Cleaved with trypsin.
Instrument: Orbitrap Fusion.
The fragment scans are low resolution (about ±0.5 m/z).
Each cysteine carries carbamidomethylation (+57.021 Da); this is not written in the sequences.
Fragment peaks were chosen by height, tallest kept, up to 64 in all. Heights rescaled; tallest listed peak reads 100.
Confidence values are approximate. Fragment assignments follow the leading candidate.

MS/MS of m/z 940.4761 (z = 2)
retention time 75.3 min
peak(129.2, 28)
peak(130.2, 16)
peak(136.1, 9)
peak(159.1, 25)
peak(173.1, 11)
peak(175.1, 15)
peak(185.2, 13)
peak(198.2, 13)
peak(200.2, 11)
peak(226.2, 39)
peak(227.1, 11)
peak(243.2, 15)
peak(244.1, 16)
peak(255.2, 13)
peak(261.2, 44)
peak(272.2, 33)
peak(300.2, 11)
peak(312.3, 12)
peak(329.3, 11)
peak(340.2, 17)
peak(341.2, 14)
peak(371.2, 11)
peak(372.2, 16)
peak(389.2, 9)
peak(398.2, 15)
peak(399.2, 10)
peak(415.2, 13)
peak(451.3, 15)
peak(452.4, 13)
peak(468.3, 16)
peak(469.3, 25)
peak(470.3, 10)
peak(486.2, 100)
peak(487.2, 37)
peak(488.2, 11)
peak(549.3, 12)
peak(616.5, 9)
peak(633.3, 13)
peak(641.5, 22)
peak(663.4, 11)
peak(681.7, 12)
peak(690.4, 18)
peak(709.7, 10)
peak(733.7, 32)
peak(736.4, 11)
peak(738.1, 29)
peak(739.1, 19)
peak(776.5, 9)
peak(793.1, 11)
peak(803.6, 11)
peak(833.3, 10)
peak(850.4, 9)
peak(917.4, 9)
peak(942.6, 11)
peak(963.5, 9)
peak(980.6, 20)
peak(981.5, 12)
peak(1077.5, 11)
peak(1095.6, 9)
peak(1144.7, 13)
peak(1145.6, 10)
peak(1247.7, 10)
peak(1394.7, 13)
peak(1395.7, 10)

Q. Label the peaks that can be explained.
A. {"y(1)-H2O": 129.2, "y(2)-H2O": 243.2, "y(2)-NH3": 244.1, "y(2)": 261.2, "a(2)": 272.2, "b(2)": 300.2, "y(3)-H2O": 371.2, "y(3)-NH3": 372.2, "y(3)": 389.2, "b(3)": 415.2, "y(4)-H2O": 468.3, "y(4)-NH3": 469.3, "y(4)-NH3 M+1": 470.3, "y(4)": 486.2, "y(4) M+1": 487.2, "y(5)": 633.3, "y(12) 2+": 641.5, "y(6)": 690.4, "y(14) 2+": 733.7, "b(6)": 736.4, "b(7)": 793.1, "y(7)": 803.6, "b(8)": 850.4, "y(8)": 917.4, "b(9)": 963.5, "b(10)": 1077.5, "y(11)": 1144.7, "y(11) M+1": 1145.6, "b(12)": 1247.7, "b(13)": 1394.7, "b(13) M+1": 1395.7}

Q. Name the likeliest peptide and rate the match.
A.
1. WLDPSHGGINLGFPQNK 99%